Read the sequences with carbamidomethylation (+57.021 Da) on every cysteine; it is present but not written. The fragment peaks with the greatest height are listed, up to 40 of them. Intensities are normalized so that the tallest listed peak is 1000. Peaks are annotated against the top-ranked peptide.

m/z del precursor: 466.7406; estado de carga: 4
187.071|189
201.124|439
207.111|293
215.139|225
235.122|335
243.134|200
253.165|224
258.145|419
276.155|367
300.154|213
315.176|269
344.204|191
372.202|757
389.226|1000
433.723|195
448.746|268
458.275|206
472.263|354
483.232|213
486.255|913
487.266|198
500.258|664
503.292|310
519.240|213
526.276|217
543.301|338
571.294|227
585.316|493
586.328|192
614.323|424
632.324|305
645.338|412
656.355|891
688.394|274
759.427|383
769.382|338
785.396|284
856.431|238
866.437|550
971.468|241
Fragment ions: 276.155 y2, 688.394 y6, 759.427 y7, 448.746 y8(2+), 315.176 b3, 372.202 b4, 500.258 b5, 571.294 b6, 258.145 y2-18, 483.232 b5-17, 344.204 a4, 472.263 a5, 543.301 a6, 300.154 int. GEL
Putative peptide: RTGGQAYAYHAGELLEK - very strong, 99%
Modified residues: none
Chemical formula: C82H126N24O26
Mass error: +3.1 ppm
Matched intensity: 34%
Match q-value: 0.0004
Organism: Leishmania mexicana
Measured neutral mass: 1862.933 Da

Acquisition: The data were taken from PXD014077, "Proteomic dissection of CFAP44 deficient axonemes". The sample was prepared from Leishmania mexicana MHOM/GT/2001/U1103. Promastigotes extracted with 1% octylglucoside, then 1M NaCl; flagellar skeletons purified by sucrose gradient centrifugation; FASP tryptic digestion; LC-MS/MS on Q Exactive; label-free quantitation (SINQ). Sample details: strain: MHOM/GT/2001/U1103 Cas9 T7; material: flagellar skeletons (axonemes) of promastigotes; genotype: parental (Cas9 T7); extract: detergent- and salt-insoluble flagellar skeleton fraction. The proteins had been digested by trypsin. Spectra from Q Exactive, fragmentation method HCD.